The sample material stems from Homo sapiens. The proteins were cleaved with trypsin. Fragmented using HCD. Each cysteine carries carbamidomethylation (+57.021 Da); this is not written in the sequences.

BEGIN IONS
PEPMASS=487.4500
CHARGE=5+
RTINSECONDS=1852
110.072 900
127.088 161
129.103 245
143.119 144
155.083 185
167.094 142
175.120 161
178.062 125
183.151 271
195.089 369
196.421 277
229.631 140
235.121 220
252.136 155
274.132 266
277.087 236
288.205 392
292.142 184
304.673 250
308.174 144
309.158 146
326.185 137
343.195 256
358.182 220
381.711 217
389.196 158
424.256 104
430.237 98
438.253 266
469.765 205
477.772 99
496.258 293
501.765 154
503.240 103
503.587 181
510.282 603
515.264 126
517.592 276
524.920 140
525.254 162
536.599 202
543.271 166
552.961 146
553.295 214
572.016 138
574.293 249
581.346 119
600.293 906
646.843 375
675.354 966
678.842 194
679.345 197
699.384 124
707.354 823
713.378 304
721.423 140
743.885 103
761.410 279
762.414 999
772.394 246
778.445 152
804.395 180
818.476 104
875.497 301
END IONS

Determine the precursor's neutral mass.
(m/z − 1.00728) × 5 = 2432.214 Da.

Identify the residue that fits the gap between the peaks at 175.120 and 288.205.
The step is 113.085; leucine or isoleucine (L/I) has residue mass 113.084 and matches it.

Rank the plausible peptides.
  GPHPPGGLLGHGPQEM[Oxidation]RGPQEIR	0.90

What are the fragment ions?
Imm-H: 110.072
a2: 127.088
b2: 155.083
y1: 175.120
internal PPG: 252.136
b3-H2O: 274.132
y2: 288.205
b3: 292.142
internal LGH: 308.174
internal PPGG: 309.158
b4: 389.196
y8-CH4SO^2: 469.765
y8^2: 501.765
y13^3: 517.592
y14^3: 536.599
b6: 543.271
y15^3: 574.293
b7: 600.293
y11-CH4SO^2: 646.843
y12-CH4SO^2: 675.354
y11^2: 678.842
y11^2 isotope: 679.345
y6: 699.384
y12^2: 707.354
b8: 713.378
y14-CH4SO^2: 772.394
y14^2: 804.395

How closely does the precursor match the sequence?
theoretical_mz=487.4499; error=+0.2 ppm.

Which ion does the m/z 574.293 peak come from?
The ion y15^3 accounts for m/z 574.293: the last 15 residues (LGHGPQEMRGPQEIR), charge 3+.

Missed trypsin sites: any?
The sequence shows 1: after R17.